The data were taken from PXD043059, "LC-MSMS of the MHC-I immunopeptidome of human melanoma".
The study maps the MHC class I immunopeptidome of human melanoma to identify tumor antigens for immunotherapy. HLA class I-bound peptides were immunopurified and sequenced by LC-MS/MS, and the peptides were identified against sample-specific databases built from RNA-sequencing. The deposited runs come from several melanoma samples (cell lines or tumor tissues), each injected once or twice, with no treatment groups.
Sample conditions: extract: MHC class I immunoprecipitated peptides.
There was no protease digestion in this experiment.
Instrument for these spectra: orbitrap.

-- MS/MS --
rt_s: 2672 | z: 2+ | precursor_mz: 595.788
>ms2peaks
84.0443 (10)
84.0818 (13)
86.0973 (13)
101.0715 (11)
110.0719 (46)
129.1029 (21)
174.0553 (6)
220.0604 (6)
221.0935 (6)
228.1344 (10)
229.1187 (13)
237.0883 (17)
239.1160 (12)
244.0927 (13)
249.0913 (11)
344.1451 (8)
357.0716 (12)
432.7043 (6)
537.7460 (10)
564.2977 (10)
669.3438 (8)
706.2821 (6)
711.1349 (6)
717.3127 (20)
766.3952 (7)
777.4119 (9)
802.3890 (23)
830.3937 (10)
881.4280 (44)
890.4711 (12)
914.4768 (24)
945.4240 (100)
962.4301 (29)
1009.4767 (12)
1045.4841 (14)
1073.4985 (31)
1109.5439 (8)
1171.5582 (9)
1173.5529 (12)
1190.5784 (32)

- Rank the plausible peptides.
  1. M(ox)EHRFIDQV: 0.99

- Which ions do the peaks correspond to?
  * 84.0443 = imm E-H2O
* 86.0973 = imm L/I
* 101.0715 = imm Q
* 110.0719 = imm H
* 228.1344 = y2-H2O
* 229.1187 = y2-NH3
* 244.0927 = internal-DQ
* 249.0913 = a2
* 344.1451 = y3-NH3
* 717.3127 = b5
* 766.3952 = b6-CH4SO
* 777.4119 = y6
* 830.3937 = b6
* 881.4280 = b7-CH4SO
* 914.4768 = y7
* 945.4240 = b7
* 1009.4767 = b8-CH4SO
* 1045.4841 = a8
* 1073.4985 = b8

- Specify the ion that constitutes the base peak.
  The peak at m/z 945.4240 comes from b7, that is, the first 7 residues (MEHRFID), charge 1+.

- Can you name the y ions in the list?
  y6 and y7.

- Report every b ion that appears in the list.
  b5, b6, b7 and b8.